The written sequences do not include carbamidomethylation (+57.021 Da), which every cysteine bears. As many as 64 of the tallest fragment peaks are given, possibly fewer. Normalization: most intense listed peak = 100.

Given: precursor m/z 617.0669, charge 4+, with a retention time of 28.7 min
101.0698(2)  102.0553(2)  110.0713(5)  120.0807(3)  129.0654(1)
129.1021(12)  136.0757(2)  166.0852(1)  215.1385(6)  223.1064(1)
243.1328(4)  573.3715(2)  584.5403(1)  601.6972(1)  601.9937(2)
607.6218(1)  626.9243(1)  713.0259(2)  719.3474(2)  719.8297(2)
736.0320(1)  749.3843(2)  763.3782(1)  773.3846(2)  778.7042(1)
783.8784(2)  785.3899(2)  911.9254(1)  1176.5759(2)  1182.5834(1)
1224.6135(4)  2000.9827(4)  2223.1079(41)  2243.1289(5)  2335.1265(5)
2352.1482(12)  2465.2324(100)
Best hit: IESGKKEGAKLECGGGRWGNKGF, 90%
Chemical formula: C106H169N33O33S | Calculated mass: 2464.2281 Da | Precursor mass error: +4.2 ppm | Bond coverage: 7 of 22
Peak identities: 166.0852 = y1; 223.1064 = y2; 719.3474 = y13^2; 911.9254 = y17^2; 2223.1079 = y21; 2352.1482 = y22; 1176.5759 = y22^2; 243.1328 = b2; 2000.9827 = b19; 2243.1289 = b21; 2335.1265 = y22-NH3; 215.1385 = a2; 2465.2324 = parent; 102.0553 = imm E; 120.0807 = imm F

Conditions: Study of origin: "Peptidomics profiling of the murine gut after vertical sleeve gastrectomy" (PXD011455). The sample under study is from Mus musculus. The study asks whether raised plasma GLP-1 and PYY after bariatric surgery come from changes in gut hormone production. Peptides were profiled in stomach, intestinal regions and pancreas of mice after vertical sleeve gastrectomy or sham surgery. Conditions of this sample: extract: 80% acetonitrile supernatant, HLB solid phase extraction, reduced and alkylated peptides. The workflow contained no protease digestion step. Tandem mass spectra were obtained on Q Exactive.